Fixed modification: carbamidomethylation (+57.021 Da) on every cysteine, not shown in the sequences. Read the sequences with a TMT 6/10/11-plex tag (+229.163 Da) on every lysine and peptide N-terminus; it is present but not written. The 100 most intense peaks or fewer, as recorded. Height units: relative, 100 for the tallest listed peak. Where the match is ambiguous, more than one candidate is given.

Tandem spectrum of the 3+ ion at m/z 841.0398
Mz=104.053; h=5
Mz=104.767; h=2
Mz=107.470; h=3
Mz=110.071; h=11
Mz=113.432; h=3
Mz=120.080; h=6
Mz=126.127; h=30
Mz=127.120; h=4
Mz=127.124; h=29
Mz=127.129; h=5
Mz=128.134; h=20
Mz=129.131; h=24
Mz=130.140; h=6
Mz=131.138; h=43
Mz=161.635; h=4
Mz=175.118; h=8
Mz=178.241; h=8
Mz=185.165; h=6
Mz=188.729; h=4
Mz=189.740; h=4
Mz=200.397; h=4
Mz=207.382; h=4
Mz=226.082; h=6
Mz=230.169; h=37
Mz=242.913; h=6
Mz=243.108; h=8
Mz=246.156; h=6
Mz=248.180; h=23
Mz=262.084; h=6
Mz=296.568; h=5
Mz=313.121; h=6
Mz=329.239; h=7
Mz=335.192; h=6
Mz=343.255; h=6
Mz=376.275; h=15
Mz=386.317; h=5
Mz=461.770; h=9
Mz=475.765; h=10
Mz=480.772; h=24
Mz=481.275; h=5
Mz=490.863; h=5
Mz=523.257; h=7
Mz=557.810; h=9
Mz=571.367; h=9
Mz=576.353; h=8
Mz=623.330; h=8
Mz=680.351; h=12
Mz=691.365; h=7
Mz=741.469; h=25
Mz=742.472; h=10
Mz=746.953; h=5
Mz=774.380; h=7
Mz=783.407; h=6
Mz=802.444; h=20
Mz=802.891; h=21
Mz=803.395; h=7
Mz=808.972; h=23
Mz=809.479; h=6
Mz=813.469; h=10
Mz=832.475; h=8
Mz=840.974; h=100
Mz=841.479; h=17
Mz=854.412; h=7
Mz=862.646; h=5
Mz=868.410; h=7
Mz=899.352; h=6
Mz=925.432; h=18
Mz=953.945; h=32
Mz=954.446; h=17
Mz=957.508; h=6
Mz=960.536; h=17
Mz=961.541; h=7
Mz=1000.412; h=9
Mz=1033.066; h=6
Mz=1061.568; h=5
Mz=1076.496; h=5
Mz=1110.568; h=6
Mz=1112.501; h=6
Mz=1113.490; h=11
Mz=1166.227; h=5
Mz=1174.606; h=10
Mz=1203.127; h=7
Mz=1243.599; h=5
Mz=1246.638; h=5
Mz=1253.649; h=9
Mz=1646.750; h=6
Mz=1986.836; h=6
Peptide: EEKDPGMGGMGGMGGGMGGGM(ox)F, 0.95
Formula: C97[13C]8H167N25[15N]2O34S5
Calculated monoisotopic mass: 2520.0981 Da
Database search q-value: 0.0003
Taxon: Felis catus
Measured neutral mass: 2520.098 Da
Fragment assignments: 313.12 y2 | 960.54 b4 | 480.77 b4^2+ | 557.81 b6^2+ | 623.33 b7^2+ | 680.35 b9^2+ | 774.38 b11^2+ | 802.89 b12^2+ | 868.41 b13^2+ | 925.43 b15^2+ | 953.95 b16^2+ | 262.08 internal-GGM(ox) | 104.05 imm M | 120.08 imm F | 230.17 intact tag | 126.13 reporter ion | 127.12 reporter ion | 127.12 reporter ion | 127.13 reporter ion | 128.13 reporter ion | 129.13 reporter ion | 130.14 reporter ion | 131.14 reporter ion | 481.28 b4^2+ M+1 | 803.40 b12^2+ M+1 | 954.45 b16^2+ M+1 | 961.54 b4 M+1

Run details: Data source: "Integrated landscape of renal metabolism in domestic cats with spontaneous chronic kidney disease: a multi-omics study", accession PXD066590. The sample comes from Felis catus. Proteolytic enzyme: trypsin. Source instrument: Orbitrap Fusion Lumos.